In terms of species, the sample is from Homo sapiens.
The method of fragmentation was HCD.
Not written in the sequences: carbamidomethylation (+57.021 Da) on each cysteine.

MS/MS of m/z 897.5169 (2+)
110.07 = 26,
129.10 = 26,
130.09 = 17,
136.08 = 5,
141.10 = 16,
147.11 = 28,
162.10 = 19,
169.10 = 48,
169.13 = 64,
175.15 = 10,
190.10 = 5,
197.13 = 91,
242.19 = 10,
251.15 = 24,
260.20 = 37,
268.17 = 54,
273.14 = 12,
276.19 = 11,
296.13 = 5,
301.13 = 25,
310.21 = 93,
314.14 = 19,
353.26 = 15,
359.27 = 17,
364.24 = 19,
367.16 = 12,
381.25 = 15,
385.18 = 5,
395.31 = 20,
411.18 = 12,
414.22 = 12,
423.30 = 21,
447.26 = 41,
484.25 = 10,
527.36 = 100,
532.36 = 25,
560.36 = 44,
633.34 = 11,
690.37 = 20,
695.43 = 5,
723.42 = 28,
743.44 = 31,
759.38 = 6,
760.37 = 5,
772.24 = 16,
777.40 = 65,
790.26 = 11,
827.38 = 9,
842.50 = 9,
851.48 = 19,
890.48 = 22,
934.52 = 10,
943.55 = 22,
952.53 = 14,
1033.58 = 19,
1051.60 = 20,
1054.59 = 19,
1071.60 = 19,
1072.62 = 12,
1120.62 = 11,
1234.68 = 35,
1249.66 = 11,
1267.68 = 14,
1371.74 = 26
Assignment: PVLLHYQTVSEPAVIK (confident, 99%)
Mods: none | Chemical formula: C84H136N20O23 | Monoisotopic mass: 1793.0087 Da | Intensity explained: 78% | Bonds covered: 12 of 15 | Source protein: HBS1-like protein (HBS1L, Q9Y450) | Precursor neutral mass: 1793.019 Da | Residues the ladder does not order: P1-V2, S10-E11, P12-A13
Annotated peaks: 110.07 imm(H), 129.10 y1-H2O+, 130.09 y1-NH3+, 136.08 imm(Y), 141.10 PA-CO internal, 147.11 y1+, 169.10 PA internal, 169.13 a2+, 197.13 b2+, 242.19 y2-H2O+, 251.15 LH internal, 260.20 y2+, 268.17 PAV internal, 273.14 HY-CO internal, 296.13 SEP-H2O internal, 301.13 HY internal, 310.21 b3+, 314.14 SEP internal, 359.27 y3+, 364.24 LLH internal, 381.25 PAVI internal, 385.18 SEPA internal, 395.31 a4+, 414.22 LHY internal, 423.30 b4+, 527.36 y5+, 532.36 a5+, 560.36 b5+, 695.43 a6+, 723.42 b6+, 743.44 y7+, 842.50 y8+, 851.48 b7+, 934.52 b8-H2O+, 943.55 y9+, 952.53 b8+, 1033.58 b9-H2O+, 1051.60 b9+, 1054.59 y10-NH3+, 1120.62 b10-H2O+, 1234.68 y11+, 1249.66 b11-H2O+, 1267.68 b11+, 1371.74 y12+